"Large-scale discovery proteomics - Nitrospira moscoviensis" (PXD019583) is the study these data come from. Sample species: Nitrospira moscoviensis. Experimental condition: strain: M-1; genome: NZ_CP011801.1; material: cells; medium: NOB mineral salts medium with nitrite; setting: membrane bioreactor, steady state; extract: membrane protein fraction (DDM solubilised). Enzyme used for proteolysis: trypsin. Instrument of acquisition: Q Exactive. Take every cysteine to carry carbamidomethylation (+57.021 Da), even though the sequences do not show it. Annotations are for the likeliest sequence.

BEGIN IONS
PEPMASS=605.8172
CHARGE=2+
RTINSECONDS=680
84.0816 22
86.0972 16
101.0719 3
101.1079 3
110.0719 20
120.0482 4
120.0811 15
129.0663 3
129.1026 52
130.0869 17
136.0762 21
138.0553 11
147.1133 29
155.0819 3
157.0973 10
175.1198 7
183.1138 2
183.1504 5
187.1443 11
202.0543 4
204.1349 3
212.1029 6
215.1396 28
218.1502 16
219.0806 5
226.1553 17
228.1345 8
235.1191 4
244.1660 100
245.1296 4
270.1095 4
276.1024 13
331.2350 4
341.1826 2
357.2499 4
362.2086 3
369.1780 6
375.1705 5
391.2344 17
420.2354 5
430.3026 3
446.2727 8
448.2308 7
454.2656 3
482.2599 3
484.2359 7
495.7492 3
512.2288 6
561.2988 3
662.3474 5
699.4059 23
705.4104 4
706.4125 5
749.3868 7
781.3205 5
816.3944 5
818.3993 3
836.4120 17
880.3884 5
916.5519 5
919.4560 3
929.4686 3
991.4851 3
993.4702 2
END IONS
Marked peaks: 84.0816 (immonium K-NH3), 86.0972 (immonium L/I), 101.0719 (a_2+), 101.1079 (immonium K), 110.0719 (immonium H), 129.0663 (b_2+), 129.1026 (y_1-H2O+), 130.0869 (y_1-NH3+), 147.1133 (y_1+), 212.1029 (b_3-CH4SO+), 218.1502 (y_2+), 270.1095 (internal PGD), 276.1024 (b_3+), 331.2350 (y_3+), 369.1780 (internal PGDV), 375.1705 (b_4+), 430.3026 (y_4+), 448.2308 (b_5-CH4SO+), 482.2599 (internal PGDVL), 484.2359 (a_5+), 512.2288 (b_5+), 699.4059 (y_7+)
Top hit: GAM(ox)VHPGDVLAK, probability 99%
Chemical formula: C52H87N15O16S | Monoisotopic mass: 1209.6176 Da | Share of listed intensity explained: 41% | Bond coverage: 8 of 11 | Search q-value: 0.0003 | Organism: Nitrospira moscoviensis | Neutral mass: 1209.620 Da
Looks chimeric with: GVAM(ox)SSTDGLTR/2 at m/z 605.79, with 157.0973 (b_2+), 175.1198 (y_1+), 228.1345 (b_3+), 446.2727 (y_4+), 561.2988 (y_5+), 662.3474 (y_6+), 836.4120 (y_8+)